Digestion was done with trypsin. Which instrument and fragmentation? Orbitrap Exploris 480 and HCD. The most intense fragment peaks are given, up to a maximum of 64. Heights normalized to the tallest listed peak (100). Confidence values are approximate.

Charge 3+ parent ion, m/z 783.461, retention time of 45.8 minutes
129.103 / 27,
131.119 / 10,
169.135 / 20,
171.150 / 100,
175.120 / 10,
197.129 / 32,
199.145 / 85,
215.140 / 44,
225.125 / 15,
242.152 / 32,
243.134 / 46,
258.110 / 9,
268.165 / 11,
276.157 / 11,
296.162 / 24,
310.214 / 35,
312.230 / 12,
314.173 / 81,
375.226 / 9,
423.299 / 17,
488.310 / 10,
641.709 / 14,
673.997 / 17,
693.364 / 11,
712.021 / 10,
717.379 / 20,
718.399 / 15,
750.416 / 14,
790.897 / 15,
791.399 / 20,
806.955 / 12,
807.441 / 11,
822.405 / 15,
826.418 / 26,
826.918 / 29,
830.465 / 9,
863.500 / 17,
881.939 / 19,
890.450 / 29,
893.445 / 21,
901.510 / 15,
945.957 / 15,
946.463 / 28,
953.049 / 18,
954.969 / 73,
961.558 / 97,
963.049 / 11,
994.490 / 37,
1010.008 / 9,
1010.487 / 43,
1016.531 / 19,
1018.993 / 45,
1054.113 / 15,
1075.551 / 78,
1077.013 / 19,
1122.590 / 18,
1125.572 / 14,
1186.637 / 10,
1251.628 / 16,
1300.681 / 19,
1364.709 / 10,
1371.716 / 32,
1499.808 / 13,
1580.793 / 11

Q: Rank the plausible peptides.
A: ELALPVILKANGLDALNDLVEK
Estimated confidence: 99%

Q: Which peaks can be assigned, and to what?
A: [(129.10, "y1-18"), (215.14, "a2"), (225.13, "b2-18"), (243.13, "b2"), (276.16, "y2"), (296.16, "b3-18"), (310.21, "int LPV"), (314.17, "b3"), (375.23, "y3"), (423.30, "int LPVI"), (488.31, "y4"), (717.38, "y6"), (750.42, "y14^2"), (806.96, "y15^2"), (830.47, "y7"), (863.50, "y16^2"), (901.51, "y8"), (953.05, "y18-17^2"), (961.56, "y18^2"), (1016.53, "y9"), (1186.64, "y11"), (1300.68, "y12"), (1371.72, "y13"), (1499.81, "y14")]
Apparently also in the isolation window: VVLQEQASELEKTAEELFER, 3+, precursor 783.41. Ions: y1 175.12, b2 199.15, b3 312.23, y5 693.36, y6 822.41, y7 893.45, y8 994.49, y9 1122.59, y10 1251.63, y11 1364.71, y13 1580.79